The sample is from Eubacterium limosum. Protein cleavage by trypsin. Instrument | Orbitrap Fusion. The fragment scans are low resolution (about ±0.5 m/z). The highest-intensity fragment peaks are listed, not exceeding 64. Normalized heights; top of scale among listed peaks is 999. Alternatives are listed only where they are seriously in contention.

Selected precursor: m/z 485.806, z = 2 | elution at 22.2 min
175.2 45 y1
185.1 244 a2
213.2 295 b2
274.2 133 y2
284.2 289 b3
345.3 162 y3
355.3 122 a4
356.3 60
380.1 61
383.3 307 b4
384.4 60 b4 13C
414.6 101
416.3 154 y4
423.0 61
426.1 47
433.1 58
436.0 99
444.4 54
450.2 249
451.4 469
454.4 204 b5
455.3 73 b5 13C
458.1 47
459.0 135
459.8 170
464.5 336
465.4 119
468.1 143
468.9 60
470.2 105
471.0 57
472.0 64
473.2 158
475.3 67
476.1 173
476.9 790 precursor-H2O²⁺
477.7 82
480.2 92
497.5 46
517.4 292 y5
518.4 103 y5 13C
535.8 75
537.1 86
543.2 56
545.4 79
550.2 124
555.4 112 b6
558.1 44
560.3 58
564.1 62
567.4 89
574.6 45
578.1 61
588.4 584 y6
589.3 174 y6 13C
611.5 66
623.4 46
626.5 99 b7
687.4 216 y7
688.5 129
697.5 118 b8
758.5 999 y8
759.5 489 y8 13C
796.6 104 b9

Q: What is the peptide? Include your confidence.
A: VIAVATAAVR
Match probability: 0.99

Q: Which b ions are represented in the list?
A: b2, b3, b4, b5, b6, b7, b8 and b9.